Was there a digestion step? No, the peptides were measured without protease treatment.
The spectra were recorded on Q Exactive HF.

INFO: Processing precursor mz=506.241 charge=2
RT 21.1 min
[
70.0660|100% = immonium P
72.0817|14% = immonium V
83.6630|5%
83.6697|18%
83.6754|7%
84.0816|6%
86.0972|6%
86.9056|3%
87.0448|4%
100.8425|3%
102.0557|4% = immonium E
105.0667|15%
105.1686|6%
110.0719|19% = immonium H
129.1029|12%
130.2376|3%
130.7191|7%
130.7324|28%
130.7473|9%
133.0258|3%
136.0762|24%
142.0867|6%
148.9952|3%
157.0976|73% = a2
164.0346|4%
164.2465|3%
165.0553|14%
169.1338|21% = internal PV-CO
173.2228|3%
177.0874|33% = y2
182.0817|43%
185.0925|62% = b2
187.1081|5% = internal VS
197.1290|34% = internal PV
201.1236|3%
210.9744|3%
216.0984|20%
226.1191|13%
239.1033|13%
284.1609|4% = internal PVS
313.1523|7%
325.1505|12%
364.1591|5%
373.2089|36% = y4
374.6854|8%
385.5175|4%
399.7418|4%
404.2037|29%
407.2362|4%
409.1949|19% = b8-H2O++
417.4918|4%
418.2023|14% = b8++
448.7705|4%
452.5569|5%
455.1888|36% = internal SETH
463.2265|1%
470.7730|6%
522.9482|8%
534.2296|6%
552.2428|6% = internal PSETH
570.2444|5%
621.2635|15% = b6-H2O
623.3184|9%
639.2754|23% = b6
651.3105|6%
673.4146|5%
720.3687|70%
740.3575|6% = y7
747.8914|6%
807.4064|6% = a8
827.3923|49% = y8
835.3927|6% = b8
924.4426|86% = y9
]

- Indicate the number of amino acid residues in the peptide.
  10 residues long.

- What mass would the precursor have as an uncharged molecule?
  1010.467 Da, i.e. (m/z − 1.00728) × 2.

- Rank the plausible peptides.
  SPSETHPVSA
Posterior probability: 0.99

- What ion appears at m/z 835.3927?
  m/z 835.3927, ion b8, the first 8 residues (SPSETHPV), charge 1+.

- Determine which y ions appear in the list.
  y2, y4, y7, y8 and y9.

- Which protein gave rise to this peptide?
  Rab11 family-interacting protein 1 (RAB11FIP1, Q6WKZ4), residues 1154 to 1163.